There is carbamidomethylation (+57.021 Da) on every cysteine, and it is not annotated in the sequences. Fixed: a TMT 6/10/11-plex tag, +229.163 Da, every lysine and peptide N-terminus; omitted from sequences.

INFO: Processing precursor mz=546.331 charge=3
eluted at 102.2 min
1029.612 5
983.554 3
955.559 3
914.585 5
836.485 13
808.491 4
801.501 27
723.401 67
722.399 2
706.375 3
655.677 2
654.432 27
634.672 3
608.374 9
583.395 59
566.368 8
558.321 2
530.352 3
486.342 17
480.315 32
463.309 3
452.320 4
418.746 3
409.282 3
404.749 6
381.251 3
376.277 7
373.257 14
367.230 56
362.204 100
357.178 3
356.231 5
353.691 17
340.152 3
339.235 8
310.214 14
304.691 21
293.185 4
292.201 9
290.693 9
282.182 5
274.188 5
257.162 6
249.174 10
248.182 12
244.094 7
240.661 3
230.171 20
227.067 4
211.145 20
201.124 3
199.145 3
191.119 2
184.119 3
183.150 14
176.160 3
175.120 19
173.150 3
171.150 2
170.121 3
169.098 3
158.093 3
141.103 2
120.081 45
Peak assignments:
175.120: y1
274.188: y2
373.257: y3
486.342: y4
583.395: y5
292.201: y5(2+)
654.432: y6
801.501: y7
914.585: y8
1029.612: y9
367.230: b1
184.119: b1(2+)
480.315: b2
240.661: b2(2+)
608.374: b3
304.691: b3(2+)
723.401: b4
362.204: b4(2+)
836.485: b5
418.746: b5(2+)
983.554: b6
158.093: y1-NH3
257.162: y2-NH3
356.231: y3-NH3
566.368: y5-NH3
706.375: b4-NH3
353.691: b4-NH3(2+)
339.235: a1
452.320: a2
808.491: a5
955.559: a6
141.103: int. AP-CO
169.098: int. AP
171.150: int. VV-CO
183.150: int. PL-CO
199.145: int. VV
211.145: int. PL
244.094: int. QD
282.182: int. APL
310.214: int. PLV
357.178: int. LQD
381.251: int. APLV
409.282: int. PLVV
120.081: Imm-F
230.171: whole tag
Shortlist: {"HLQDLFAPLVVR": "firm"}
PTMs: only the fixed ones | Calculated monoisotopic mass: 1635.9664 Da | Protein match: Calcium-dependent secretion activator 1 (Cadps, Q80TJ1) | Protein positions: 974-985 | Residues the ladder does not order: none

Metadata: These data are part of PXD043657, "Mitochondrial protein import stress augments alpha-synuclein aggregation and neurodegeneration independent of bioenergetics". Source organism: Mus musculus. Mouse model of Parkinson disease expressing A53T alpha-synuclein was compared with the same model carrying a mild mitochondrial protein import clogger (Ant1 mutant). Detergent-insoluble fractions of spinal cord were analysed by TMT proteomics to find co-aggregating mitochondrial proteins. Experimental condition: material: spinal cord, Triton X-100 insoluble fraction; extract: 0.5% Triton X-100 insoluble fraction. Proteolytic enzyme: trypsin. Analysis was carried out on Orbitrap Fusion Lumos.